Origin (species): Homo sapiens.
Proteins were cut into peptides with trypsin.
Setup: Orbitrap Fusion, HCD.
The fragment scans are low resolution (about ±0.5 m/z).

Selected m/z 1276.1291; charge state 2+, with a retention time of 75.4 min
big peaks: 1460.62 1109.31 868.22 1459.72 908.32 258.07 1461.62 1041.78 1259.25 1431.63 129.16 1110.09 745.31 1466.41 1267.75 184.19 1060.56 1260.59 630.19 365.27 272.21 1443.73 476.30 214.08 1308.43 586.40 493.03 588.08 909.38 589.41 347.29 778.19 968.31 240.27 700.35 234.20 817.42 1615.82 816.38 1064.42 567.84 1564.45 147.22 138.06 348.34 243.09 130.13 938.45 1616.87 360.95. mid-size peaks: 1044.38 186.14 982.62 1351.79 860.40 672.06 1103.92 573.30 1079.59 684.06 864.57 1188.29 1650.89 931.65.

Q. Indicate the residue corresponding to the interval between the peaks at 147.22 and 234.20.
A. Taking the difference yields 86.98, in agreement with serine (S), residue mass 87.03.

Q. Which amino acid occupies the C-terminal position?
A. K, lysine.

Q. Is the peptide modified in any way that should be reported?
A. No modification to report.

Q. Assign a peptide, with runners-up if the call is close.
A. NLQHHDYSTYTFLDLNLELSK
ID confidence: 99%

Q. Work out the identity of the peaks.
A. 147.22 -> y(1)+, 234.20 -> y(2)+, 347.29 -> y(3)+, 476.30 -> y(4)+, 493.03 -> b(4)+, 589.41 -> y(5)+, 630.19 -> b(5)+, 745.31 -> b(6)+, 816.38 -> y(7)+, 908.32 -> b(7)+, 909.38 -> b(7)+ M+1, 931.65 -> y(8)+, 1044.38 -> y(9)+

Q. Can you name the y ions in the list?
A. y1, y2, y3, y4, y5, y7, y8 and y9.

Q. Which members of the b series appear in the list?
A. b4, b5, b6 and b7.